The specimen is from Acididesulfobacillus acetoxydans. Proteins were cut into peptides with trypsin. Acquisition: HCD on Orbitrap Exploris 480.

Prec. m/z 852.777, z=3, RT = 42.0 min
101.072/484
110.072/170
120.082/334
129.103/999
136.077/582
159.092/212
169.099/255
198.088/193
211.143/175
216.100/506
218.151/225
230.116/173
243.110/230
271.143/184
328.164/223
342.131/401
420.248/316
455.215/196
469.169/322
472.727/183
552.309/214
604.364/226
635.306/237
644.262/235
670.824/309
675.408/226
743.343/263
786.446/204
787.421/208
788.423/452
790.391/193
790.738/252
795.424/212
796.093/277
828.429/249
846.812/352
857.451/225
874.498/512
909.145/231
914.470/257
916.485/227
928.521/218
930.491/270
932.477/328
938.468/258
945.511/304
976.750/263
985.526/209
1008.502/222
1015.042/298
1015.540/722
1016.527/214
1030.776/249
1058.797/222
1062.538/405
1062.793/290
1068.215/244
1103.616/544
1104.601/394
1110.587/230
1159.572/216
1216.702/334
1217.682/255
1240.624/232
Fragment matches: 218.151 = y2 +AK; 420.248 = y4 +TT; 604.364 = y6 +AL; 675.408 = y7 +A; 874.498 = y9 +AQ; 1103.616 = y11 +TQ; 552.309 = y11(2+); 1216.702 = y12 +L; 243.110 = b2 +QN; 644.262 = b7; 743.343 = b8 +V; 129.103 = y1-H2O; 786.446 = y8-NH3; 985.526 = y10-NH3; 469.169 = b5-NH3; 101.072 = a1; 230.116 = internal ASA; 271.143 = internal QAA; 328.164 = internal AQQ
Leading candidate: QNGDASAVQAAQQALTQAQAALTTAK (90%)
PTMs: none
Chemical formula: C105H178N34O40
Explained intensity: 32%
Organism: Acididesulfobacillus acetoxydans